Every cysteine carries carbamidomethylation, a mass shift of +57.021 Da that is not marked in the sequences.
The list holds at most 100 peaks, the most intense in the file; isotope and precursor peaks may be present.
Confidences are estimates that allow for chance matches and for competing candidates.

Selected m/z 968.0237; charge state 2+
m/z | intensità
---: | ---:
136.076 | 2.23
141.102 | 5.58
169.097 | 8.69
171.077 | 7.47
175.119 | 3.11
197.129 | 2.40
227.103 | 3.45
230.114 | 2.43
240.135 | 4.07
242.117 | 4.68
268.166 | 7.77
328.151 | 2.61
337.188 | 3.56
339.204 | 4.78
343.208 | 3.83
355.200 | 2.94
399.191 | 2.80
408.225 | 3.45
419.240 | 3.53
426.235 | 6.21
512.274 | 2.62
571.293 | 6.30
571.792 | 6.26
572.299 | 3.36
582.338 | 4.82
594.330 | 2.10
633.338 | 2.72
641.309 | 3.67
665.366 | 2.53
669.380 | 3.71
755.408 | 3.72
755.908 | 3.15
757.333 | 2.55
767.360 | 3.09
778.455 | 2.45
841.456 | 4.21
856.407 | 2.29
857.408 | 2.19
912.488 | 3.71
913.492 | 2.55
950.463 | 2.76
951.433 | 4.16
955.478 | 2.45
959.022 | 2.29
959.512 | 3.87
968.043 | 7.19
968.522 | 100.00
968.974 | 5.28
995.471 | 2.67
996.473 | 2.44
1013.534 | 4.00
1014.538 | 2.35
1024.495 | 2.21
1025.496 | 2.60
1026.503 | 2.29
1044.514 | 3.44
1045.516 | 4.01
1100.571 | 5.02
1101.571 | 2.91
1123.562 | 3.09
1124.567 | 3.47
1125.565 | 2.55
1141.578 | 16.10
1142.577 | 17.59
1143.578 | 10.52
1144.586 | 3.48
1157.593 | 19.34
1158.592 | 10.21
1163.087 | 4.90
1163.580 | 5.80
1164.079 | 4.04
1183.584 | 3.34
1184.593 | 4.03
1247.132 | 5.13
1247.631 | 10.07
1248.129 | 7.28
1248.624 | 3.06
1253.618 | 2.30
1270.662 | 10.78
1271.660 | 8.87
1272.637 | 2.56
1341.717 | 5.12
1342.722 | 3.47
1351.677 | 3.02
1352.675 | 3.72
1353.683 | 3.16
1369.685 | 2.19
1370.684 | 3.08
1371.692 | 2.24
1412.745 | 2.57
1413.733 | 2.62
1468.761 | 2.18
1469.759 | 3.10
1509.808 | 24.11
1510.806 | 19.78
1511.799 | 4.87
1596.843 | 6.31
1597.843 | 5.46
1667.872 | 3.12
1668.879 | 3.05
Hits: {"APVASPAALGSTATASPAAPAR": 0.99}
Modified residues: none | Formula: C83H139N25O28 | Monoisotopic mass: 1934.0221 Da | Precursor mass error: +5.5 ppm | Cleavages seen: 16 of 21 | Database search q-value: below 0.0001 | Source protein: Zinc finger protein 574 (ZNF574, Q6ZN55) | Residues: 713-734 | Organism: Homo sapiens | Order not fixed by the main ion series: A1-P2, T14-A15, P17-A19, P20-A21
Ions assigned:
* 141.102 = a2
* 169.097 = b2
* 175.119 = y1
* 197.129 = int PV
* 240.135 = int PAA
* 268.166 = b3
* 337.188 = int PAAP
* 339.204 = b4
* 343.208 = y3
* 355.200 = int PVAS
* 408.225 = b5-H2O
* 426.235 = b5
* 582.338 = y6
* 594.330 = b7
* 665.366 = b8
* 669.380 = y7
* 755.408 = y17++
* 755.908 = y17++ 13C
* 778.455 = b9
* 841.456 = y9
* 912.488 = y10
* 913.492 = y10 13C
* 959.022 = parent-H2O++
* 959.512 = parent-NH3++
* 1013.534 = y11
* 1014.538 = y11 13C
* 1100.571 = y12
* 1101.571 = y12 13C
* 1157.593 = y13
* 1158.592 = y13 13C
* 1270.662 = y14
* 1271.660 = y14 13C
* 1341.717 = y15
* 1342.722 = y15 13C
* 1412.745 = y16
* 1509.808 = y17
* 1510.806 = y17 13C
* 1511.799 = y17 13C2
* 1596.843 = y18
* 1597.843 = y18 13C
* 1667.872 = y19
* 1668.879 = y19 13C

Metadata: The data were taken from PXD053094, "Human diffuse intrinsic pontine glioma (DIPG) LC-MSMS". Source organism: Homo sapiens. Sample conditions: material: anti-Flag immunoprecipitate from whole-cell lysate; extract: Flag affinity pull-down, SDS-PAGE gel bands. Cleavage enzyme: trypsin. Fragment spectra were generated by HCD and measured on Q Exactive HF.